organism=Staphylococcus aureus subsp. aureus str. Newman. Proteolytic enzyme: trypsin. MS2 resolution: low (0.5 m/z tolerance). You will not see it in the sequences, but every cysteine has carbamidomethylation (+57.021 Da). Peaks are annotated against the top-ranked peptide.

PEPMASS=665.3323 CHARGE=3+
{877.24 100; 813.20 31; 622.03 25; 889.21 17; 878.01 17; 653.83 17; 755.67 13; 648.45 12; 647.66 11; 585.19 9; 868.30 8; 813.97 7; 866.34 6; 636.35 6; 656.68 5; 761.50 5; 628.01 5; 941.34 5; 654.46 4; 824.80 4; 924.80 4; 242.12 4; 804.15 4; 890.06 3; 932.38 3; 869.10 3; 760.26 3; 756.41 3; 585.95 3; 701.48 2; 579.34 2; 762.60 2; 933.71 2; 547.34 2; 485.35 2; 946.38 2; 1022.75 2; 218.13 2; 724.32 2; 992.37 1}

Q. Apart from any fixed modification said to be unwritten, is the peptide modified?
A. Nope.

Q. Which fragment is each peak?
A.
y2 +AK 218.13
y5 +AEE 547.34
y6 +T 648.45
y7 +L 761.50
y11^2+ 647.66
y13^2+ +TD 755.67
y14^2+ +D 813.20
y15^2+ +K 877.24
y15^3+ 585.19
y16^2+ +Q 941.34
b2 +IQ 242.12
b4 +KD 485.35
b6 +TD 701.48
b13^2+ 760.26
b14^2+ +E 824.80
b15^2+ +E 889.21
b16^2+ +A 924.80
y15-18^2+ or y15-17^2+ 868.30
y7 13C 762.60

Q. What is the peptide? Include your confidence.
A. IQKDTDRDNFLTAEEAK
Est. probability: 99%